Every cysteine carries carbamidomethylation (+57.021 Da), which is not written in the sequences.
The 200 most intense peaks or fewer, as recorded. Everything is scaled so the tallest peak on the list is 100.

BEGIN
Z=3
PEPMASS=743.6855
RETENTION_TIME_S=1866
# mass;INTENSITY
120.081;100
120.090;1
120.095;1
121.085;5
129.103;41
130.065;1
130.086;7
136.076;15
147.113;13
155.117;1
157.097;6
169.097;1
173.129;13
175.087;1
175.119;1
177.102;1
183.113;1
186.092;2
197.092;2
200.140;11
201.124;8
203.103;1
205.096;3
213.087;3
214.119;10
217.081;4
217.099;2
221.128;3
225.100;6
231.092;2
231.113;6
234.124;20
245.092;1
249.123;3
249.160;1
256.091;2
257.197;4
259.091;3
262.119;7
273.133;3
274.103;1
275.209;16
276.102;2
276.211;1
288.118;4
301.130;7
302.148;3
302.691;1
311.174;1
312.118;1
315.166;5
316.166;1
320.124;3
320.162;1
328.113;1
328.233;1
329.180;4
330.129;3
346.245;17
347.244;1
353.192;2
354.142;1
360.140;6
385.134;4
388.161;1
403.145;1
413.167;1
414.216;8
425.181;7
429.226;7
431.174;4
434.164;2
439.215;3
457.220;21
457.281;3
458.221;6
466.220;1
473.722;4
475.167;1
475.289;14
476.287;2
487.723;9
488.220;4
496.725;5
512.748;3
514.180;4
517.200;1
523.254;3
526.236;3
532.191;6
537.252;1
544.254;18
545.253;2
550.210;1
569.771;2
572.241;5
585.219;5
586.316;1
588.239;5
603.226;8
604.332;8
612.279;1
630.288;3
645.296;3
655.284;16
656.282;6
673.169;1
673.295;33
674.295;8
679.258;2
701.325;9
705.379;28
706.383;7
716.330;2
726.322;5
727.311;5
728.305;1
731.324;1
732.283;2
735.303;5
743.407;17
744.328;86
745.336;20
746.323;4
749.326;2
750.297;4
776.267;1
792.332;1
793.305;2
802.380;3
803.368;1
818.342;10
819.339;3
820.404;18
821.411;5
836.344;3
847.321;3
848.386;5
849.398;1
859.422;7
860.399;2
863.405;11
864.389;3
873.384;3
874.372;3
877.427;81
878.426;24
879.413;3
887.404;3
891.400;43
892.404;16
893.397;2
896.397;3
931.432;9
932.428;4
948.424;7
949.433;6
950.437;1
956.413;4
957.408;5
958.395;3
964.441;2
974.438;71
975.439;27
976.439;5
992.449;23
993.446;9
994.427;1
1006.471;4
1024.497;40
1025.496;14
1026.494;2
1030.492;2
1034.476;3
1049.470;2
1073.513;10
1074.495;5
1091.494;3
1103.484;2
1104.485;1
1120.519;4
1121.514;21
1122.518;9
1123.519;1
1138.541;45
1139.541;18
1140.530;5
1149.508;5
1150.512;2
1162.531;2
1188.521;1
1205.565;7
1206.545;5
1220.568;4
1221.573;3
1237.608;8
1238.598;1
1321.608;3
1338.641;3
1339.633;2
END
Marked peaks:
ion	m/z
y1 +K	147.113
y2 +K	275.209
y3 +A	346.245
y4 +E	475.289
y5 +E	604.332
y6 +T	705.379
y6²⁺	353.192
y7 +D	820.404
y8 +G	877.427
y8²⁺	439.215
y9 +F	1024.497
y9²⁺	512.748
y10 +N	1138.541
y10²⁺	569.771
y11 +V	1237.608
b1 +[Carbamyl]-L	157.097
b2 +Y	320.162
b3 +H	457.220
b4 +S	544.254
b5 +E	673.295
b7 +AF	891.400
b8 +T	992.449
b8²⁺	496.725
b10 +VN	1205.565
y1-NH3	130.086
y2-H2O	257.197
y3-H2O	328.233
y4-H2O	457.281
y5-H2O	586.316
y8-H2O	859.422
y8-NH3	860.399
y10-H2O	1120.519
y10-NH3	1121.514
b2-H2O	302.148
b5-H2O	655.284
b6-H2O	726.322
b7-H2O	873.384
b8-H2O	974.438
b8-H2O²⁺	487.723
b9-H2O	1073.513
b9-H2O²⁺	537.252
a1	129.103
a3	429.226
a5	645.296
a7	863.405
internal-TV-CO	173.129
internal-FG-CO	177.102
internal-TV-H2O	183.113
internal-AK	200.140
internal-TV	201.124
internal-FG	205.096
internal-VN	214.119
internal-SE	217.081
internal-FT-CO	221.128
internal-HS	225.100
internal-FT-H2O	231.113
internal-NF-CO	234.124
internal-FT	249.123
internal-GDT-H2O	256.091
internal-EE	259.091
internal-NF	262.119
internal-YH-CO	273.133
internal-GDT	274.103
internal-SEA	288.118
internal-YH	301.130
internal-EAK-H2O	311.174
internal-EEA-H2O	312.118
internal-TVN	315.166
internal-FGD	320.124
internal-EAK	329.180
internal-EEA	330.129
internal-HSE	354.142
internal-TEE	360.140
internal-YHS	388.161
internal-GDTE	403.145
internal-HSEA	425.181
internal-DTEE	475.167
imm(F)	120.081
imm(Y)	136.076
imm(F)+i	121.085
y2+i	276.211
b3+i	458.221
b8-H2O²⁺+i	488.220
b4+i	545.253
b5-H2O+i	656.282
b5+i	674.295
y6+i	706.383
y7+i	821.411
y8+i	878.426
b7+i	892.404
b8-H2O+i	975.439
b8-H2O+2i	976.439
b8+i	993.446
y9+i	1025.496
y9+2i	1026.494
y10-NH3+i	1122.518
y10-NH3+2i	1123.519
y10+i	1139.541
Top hit: [Carbamyl]-LYHSEAFTVNFGDTEEAKK (0.90)
Modified residues: carbamylation on the N-terminus | Monoisotopic mass: 2228.0386 Da | Precursor mass error: -1.8 ppm | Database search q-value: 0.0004 | Source protein: Alpha-1-antitrypsin (SERPINA1, P01009) | Position in protein: 161-179 | Neutral mass: 2228.035 Da

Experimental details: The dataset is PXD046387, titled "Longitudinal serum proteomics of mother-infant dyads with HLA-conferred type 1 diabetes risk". Sample source (organism): Homo sapiens. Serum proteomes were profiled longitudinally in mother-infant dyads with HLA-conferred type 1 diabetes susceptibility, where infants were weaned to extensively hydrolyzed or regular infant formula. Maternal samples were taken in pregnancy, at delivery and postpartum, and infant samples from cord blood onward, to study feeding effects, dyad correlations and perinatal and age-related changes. Digestion: trypsin. Which instrument and fragmentation? Q Exactive HF and HCD.